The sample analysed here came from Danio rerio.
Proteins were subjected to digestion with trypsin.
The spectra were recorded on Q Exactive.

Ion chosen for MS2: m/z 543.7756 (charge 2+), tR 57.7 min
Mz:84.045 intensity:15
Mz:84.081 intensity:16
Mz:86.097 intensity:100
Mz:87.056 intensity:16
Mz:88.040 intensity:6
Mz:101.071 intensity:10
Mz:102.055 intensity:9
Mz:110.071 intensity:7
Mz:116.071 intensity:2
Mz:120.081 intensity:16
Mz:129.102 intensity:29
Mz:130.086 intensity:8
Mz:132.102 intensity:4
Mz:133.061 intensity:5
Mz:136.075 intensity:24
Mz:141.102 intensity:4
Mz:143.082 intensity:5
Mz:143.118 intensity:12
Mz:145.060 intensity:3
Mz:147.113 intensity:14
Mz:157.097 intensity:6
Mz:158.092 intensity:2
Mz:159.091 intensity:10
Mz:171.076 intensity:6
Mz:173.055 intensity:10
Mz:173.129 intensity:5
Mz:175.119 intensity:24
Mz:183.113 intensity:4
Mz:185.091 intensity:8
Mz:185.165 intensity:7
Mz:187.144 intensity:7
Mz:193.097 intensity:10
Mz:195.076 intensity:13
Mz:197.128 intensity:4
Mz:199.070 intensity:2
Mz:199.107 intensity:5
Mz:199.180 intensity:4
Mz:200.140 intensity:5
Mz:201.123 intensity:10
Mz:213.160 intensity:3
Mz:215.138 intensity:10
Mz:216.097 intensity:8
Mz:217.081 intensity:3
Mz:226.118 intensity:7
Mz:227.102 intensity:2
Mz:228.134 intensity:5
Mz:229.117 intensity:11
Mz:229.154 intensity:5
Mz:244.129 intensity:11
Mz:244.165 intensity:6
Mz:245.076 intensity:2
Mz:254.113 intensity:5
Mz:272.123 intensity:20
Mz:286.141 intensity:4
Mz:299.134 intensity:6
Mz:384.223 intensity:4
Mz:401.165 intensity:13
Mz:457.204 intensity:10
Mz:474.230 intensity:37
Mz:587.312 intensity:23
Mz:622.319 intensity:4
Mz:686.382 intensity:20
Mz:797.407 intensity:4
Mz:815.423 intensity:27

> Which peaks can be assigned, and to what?
y1 (175.119); y4 (474.230); y5 (587.312); y6 (686.382); y7 (815.423); b2 (173.055); b3 (272.123); b4 (401.165); b8 (797.407); y1-NH3 (158.092); y4-NH3 (457.204); b3-H2O (254.113); a1 (88.040); a2 (145.060); a3 (244.129); int(GV-CO) (129.102); int(GV) (157.097); int(PS) (185.091); int(VL-CO) (185.165); int(VE-CO) (201.123); int(VL) (213.160); int(VE) (229.117); int(GVE) (286.141); immonium E-H2O (84.045); immonium L/I (86.097); immonium E (102.055)

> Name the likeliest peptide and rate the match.
DGVEVLPSDR
Match confidence: 0.99

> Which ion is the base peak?
Assignment for m/z 86.097: immonium L/I, i.e. the immonium ion of leucine or isoleucine.

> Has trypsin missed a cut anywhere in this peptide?
None were missed.